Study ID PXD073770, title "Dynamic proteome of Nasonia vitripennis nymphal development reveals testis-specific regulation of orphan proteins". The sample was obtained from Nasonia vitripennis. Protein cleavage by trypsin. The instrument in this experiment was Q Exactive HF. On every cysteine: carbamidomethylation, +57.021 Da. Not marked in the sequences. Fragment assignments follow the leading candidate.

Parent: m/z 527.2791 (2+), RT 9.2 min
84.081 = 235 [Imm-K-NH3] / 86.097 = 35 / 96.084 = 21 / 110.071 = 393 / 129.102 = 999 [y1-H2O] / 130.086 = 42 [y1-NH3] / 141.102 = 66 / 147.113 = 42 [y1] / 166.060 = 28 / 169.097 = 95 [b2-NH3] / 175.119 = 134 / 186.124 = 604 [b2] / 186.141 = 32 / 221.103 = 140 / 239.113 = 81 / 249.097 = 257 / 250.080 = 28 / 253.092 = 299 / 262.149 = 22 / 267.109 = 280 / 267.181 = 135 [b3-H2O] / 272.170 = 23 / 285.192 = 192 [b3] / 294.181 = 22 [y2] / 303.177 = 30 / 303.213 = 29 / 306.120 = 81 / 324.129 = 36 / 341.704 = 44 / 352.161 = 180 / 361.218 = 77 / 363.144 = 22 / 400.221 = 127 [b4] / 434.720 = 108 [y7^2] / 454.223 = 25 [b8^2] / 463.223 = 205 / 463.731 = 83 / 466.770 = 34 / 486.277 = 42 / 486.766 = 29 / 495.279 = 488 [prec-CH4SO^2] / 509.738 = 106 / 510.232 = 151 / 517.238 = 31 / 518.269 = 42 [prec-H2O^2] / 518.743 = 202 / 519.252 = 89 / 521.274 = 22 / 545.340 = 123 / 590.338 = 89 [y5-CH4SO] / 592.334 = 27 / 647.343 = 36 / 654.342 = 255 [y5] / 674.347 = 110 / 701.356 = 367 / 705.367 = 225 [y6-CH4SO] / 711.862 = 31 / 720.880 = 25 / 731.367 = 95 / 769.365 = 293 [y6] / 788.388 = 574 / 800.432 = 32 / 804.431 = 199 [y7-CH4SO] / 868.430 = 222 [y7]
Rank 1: GKVDGM(ox)RFK [secure]
Modified residues: oxidation on M6 | Calculated monoisotopic mass: 1052.5437 Da | Matched intensity: 48% | Cleavages seen: 5 of 8 | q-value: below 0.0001 | Neutral mass: 1052.544 Da | Order not fixed by the main ion series: G1-K2, G5-R7